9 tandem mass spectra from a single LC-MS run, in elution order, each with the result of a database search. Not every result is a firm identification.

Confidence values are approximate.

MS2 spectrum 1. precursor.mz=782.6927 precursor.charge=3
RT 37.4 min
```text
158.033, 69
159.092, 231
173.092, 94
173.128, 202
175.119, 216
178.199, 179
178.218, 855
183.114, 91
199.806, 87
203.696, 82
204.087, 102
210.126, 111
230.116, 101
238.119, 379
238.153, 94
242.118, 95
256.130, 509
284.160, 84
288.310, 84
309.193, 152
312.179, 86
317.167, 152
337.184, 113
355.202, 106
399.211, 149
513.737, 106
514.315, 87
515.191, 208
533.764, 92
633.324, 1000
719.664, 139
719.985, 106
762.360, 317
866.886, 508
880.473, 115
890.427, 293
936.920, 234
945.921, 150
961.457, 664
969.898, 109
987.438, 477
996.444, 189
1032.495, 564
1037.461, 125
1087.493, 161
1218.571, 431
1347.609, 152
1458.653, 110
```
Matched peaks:
  175.119 y1+ +R
  312.179 y2+ +H
  399.211 y3+ +S
  633.324 y5+ +PH
  317.167 y5++
  762.360 y6+ +E
  890.427 y7+ +Q
  961.457 y8+ +A
  1032.495 y9+ +A
  1218.571 y10+ +W
  1347.609 y11+ +E
  866.886 y14++ +PC[Carbamidomethyl]Q
  945.921 y16++ +GT
  996.444 y17++ +T
  1087.493 y19++ +T[Dehydrated]V
  173.092 b2+ +AT
  256.130 b3+ +T[Dehydrated]
  355.202 b4+ +V
  1458.653 y12-NH3+
  936.920 y16-H2O++
  987.438 y17-H2O++
  1037.461 y18-NH3++
  238.119 b3-H2O+
  337.184 b4-H2O+
  183.114 internal T[Dehydrated]V
  284.160 internal TT[Dehydrated]V
  515.191 internal PC[Carbamidomethyl]QE
  159.092 imm(W)
ID: ATT[Dehydrated]VTGTPC[Carbamidomethyl]QEWAAQEPHSHR 80%

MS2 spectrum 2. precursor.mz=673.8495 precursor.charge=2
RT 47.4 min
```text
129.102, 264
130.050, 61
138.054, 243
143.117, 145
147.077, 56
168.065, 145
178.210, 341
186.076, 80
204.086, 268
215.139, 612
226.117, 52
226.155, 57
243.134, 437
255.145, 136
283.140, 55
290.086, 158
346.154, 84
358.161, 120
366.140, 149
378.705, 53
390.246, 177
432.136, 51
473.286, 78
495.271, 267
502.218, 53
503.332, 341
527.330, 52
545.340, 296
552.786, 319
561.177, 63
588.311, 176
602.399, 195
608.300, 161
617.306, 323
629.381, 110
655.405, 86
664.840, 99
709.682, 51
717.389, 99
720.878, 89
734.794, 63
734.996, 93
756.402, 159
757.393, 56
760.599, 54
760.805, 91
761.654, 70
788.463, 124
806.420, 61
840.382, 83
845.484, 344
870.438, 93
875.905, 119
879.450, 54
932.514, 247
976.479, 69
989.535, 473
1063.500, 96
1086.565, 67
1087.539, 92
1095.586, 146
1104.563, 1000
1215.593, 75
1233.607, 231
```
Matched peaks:
  390.246 y3+ +SRK
  503.332 y4+ +L
  602.399 y5+ +V
  788.463 y7+ +DA
  845.484 y8+ +G
  932.514 y9+ +S
  989.535 y10+ +G
  495.271 y10++
  1104.563 y11+ +D
  552.786 y11++
  1233.607 y12+ +E
  617.306 y12++
  243.134 b2+ +IE
  358.161 b3+ +D
  502.218 b5+ +GS
  129.102 y1-H2O+
  1087.539 y11-NH3+
  1215.593 y12-H2O+
  608.300 y12-H2O++
  215.139 a2+
  664.840 prec-H2O++
ID: IEDGSGDAVLSRK 99%
Formula: C55H95N17O22

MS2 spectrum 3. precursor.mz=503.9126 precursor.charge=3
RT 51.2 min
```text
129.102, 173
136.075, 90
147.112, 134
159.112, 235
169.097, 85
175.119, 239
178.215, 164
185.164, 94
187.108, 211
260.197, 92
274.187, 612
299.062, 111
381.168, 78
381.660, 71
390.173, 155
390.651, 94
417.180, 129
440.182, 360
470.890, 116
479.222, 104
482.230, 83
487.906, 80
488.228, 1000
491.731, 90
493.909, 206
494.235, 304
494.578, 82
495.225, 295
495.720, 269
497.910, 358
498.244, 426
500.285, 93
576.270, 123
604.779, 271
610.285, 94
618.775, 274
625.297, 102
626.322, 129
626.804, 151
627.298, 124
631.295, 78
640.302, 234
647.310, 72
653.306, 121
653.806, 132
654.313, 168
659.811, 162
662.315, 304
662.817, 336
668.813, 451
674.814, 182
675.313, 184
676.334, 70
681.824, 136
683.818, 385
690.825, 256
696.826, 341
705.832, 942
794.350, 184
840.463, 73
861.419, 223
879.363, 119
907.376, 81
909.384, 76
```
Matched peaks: no ion series assigned
ID: unidentified

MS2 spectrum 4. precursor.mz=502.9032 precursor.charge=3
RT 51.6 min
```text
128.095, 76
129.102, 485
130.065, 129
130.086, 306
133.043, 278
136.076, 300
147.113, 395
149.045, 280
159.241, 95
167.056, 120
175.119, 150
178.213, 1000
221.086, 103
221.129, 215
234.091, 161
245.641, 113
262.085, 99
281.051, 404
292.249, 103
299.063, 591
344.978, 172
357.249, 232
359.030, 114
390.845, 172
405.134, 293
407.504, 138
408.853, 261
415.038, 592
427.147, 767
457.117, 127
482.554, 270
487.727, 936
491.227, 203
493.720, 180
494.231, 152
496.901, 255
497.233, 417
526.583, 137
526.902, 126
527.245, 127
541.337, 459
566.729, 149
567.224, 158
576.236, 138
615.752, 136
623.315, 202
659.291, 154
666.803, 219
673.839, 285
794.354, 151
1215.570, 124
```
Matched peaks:
  147.113 y1+ +K
  357.249 y3+ +PL
  541.337 y5+ +PS
  623.315 y11++
  673.839 y12++ +T
  262.085 b2+ +C[Carbamidomethyl]T
  427.147 b7++
  129.102 y1-H2O+
  130.086 y1-NH3+
  566.729 b10-H2O++
  133.043 a1+
  234.091 a2+
  496.901 prec-H2O+++
  497.233 prec-NH3+++
ID: C[Carbamidomethyl]TVTHTDLPSPLK, carrying a calcium ion in place of two protons (+37.947 Da) at an undetermined site 90%

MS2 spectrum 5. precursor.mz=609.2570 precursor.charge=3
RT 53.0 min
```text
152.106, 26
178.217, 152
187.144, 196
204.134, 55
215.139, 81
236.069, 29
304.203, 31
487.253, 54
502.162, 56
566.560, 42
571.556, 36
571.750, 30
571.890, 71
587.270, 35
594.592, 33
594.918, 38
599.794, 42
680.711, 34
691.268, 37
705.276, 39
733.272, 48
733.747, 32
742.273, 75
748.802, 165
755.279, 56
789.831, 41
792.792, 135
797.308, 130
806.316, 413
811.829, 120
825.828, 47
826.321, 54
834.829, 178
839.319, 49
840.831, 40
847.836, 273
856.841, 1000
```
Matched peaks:
  204.134 y2+ +GK
  748.802 y13++
  806.316 y14++ +D
  856.841 y15++ +T
  215.139 b2+ +IT
  797.308 y14-H2O++
  847.836 y15-H2O++
  187.144 a2+
ID: ITDNMFC[Carbamidomethyl]AGYKPGEGK plus a calcium ion in place of two protons (+37.947 Da), site not determined 40%

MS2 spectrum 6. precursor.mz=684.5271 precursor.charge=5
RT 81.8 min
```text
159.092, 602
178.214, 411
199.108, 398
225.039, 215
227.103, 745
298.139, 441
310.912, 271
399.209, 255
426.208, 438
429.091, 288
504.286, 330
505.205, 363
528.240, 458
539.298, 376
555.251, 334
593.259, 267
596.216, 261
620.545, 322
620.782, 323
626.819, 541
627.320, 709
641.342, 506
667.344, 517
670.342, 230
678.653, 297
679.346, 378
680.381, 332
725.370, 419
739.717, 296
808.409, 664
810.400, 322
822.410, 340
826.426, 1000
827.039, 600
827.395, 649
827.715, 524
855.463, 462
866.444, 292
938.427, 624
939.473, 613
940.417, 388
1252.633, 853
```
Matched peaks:
  399.209 y3+ +SHR
  641.342 y5+ +LE
  855.463 y7+ +TL
  1252.633 y11+
  626.819 y11++
  827.039 y21+++
  426.208 b4+
  539.298 b5+ +I
  725.370 b6+ +W
  826.426 b7+ +T
  808.409 b7-H2O+
  159.092 imm(W)
  627.320 y11++ 13C
ID: RPGDIWTLPDQC[Carbamidomethyl]HTVTC[Carbamidomethyl]QPDGQTLLESHR at M+1 90%
Formula: C144H225N45O48S2

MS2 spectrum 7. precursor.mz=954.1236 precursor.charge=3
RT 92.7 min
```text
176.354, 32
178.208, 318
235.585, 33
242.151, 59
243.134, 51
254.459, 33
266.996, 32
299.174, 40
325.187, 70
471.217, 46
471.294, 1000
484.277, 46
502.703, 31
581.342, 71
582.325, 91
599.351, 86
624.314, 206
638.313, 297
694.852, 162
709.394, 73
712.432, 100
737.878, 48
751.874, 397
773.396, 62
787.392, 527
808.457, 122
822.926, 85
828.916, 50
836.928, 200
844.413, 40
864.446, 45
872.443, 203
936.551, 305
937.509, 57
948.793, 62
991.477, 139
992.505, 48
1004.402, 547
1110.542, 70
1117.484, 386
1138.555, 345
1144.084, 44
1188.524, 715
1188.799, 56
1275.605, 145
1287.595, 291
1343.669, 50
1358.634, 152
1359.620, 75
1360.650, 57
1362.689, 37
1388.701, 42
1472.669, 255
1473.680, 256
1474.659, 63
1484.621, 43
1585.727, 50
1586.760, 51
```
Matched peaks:
  1004.402 y9+
  502.703 y9++
  1117.484 y10+ +L
  1188.524 y11+ +A
  1287.595 y12+ +V
  1358.634 y13+ +A
  1472.669 y14+ +N
  1343.669 y24++
  844.413 b8+
  991.477 b9+ +F
  1138.555 b10+ +F
  1275.605 b11+ +H
  638.313 b11++
  1388.701 b12+ +L
  694.852 b12++
  751.874 b13++ +N
  787.392 b14++ +A
  836.928 b15++ +V
  872.443 b16++ +A
  242.151 internal AVA
  299.174 internal LNA
  1473.680 y14+ 13C
ID: SSTSPDRIFFHLNAVALGDGGHYT[Dehydrated]C[Carbamidomethyl]R 20%; or SSTSPDRIFFHLNAVALGD[Dehydrated]GGHYTC[Carbamidomethyl]R 20%
The fragments leave the site open.

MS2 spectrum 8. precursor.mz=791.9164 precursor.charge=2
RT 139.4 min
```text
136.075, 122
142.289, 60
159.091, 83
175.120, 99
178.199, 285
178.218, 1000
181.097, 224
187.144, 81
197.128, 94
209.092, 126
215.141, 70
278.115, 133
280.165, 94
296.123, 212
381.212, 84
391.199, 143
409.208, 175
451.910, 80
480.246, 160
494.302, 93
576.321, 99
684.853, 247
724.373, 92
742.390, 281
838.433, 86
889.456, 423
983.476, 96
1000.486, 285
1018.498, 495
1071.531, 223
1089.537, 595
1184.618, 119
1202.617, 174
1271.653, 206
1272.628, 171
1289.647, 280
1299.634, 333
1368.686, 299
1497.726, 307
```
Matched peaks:
  175.120 y1+ +R
  742.390 y6+
  889.456 y7+ +F
  1018.498 y8+ +E
  1089.537 y9+ +A
  1202.617 y10+ +L
  1271.653 y11+ +S[Dehydrated]
  1368.686 y12+ +P
  684.853 y12++
  215.141 b2+ +IT
  381.212 b4+ +PS[Dehydrated]
  494.302 b5+ +L
  724.373 y6-H2O+
  1000.486 y8-H2O+
  1071.531 y9-H2O+
  1184.618 y10-H2O+
  197.128 b2-H2O+
  187.144 a2+
  280.165 internal PS[Dehydrated]L
  480.246 internal PS[Dehydrated]LAE
  136.075 imm(Y)
ID: ITPS[Dehydrated]LAEFGFSLYR 85%
Formula: C76H111N17O20

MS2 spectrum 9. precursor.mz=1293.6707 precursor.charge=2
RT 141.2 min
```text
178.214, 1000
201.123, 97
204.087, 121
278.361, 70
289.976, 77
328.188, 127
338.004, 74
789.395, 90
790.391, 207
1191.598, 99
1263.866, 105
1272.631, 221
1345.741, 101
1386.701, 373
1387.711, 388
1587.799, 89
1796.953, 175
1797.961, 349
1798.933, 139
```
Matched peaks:
  790.391 y7+
  1386.701 y13+
  1796.953 y17+
  328.188 b3+ +DIV
  789.395 b7+
  1272.631 y12-NH3+
  201.123 a2+
  1387.711 y13+ 13C
  1797.961 y17+ 13C
ID: DIVMTQTPLSLPVTLGEPASISC[Carbamidomethyl]R at M+1 60%

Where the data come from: This sample is of Macaca mulatta origin. The sample: material: depleted plasma; health: cortical injury of primary motor cortex; time: 14 days after injury (before second infusion). Proteolysis: trypsin. MS/MS on Orbitrap Fusion Lumos, fragmentation by HCD.